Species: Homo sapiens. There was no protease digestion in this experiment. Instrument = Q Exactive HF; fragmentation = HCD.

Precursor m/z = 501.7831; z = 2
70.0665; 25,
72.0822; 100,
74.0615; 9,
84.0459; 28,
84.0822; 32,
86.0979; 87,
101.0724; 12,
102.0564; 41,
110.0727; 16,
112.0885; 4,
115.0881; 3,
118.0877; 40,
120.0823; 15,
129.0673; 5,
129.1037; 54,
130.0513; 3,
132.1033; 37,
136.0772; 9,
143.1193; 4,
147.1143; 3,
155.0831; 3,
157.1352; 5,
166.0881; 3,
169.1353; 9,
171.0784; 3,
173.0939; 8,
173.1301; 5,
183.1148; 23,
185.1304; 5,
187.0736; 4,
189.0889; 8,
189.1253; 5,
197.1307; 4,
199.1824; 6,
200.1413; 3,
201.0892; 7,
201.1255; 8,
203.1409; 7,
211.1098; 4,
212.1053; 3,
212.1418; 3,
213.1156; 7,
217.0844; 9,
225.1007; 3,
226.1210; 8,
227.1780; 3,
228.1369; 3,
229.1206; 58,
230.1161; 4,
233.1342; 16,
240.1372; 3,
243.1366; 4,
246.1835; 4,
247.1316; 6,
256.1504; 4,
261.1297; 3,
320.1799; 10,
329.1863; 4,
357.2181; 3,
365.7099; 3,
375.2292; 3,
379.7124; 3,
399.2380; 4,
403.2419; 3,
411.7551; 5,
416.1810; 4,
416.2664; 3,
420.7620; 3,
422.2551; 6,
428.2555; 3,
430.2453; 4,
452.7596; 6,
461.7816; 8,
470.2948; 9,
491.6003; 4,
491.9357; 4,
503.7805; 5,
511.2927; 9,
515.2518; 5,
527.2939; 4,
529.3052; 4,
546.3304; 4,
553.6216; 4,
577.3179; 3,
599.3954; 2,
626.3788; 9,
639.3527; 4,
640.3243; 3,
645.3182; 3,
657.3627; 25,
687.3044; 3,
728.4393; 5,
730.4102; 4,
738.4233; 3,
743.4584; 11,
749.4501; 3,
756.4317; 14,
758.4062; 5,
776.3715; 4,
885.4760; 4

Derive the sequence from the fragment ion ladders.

Since the precursor at m/z 501.7831 has charge 2+, its neutral mass is 1001.552 Da.

b ions in order from the N-terminus, measured from a proton (1.007):
b? 357.2181: +356.2108 = a gap of unknown composition
b? 428.2555: +71.0374 = A
b? 529.3052: +101.0497 = T
b? 657.3627: +128.0575 = Q
b? 756.4317: +99.0690 = V
b? 885.4760: +129.0443 = E
Between the last b ion and the whole peptide (MH+ - H2O): 99.07 = V

What the steps support is [356.2108]ATQVEV; they leave the rest open.

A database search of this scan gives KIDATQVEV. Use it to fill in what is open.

356.2108 Da is KID, whose residues add up to 356.206.
Whole peptide: calculated 1001.539 Da, measured 1001.552.

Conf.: confident
Interpreted peaks: imm V (72.0822) | imm T (74.0615) | imm E-H2O (84.0459) | imm K-NH3 (84.0822) | imm L/I (86.0979) | imm Q (101.0724) | imm E (102.0564) | y1 (118.0877) | y2-H2O (229.1206) | y2 (247.1316) | b5-H2O²⁺ (256.1504) | b6-H2O²⁺ (320.1799) | b6²⁺ (329.1863) | b3 (357.2181) | int(DATQ) (416.1810) | b4 (428.2555) | b5-H2O (511.2927) | b5 (529.3052) | b6-H2O (639.3527) | b6 (657.3627) | a7 (728.4393) | b7-H2O (738.4233) | b7 (756.4317) | b8 (885.4760)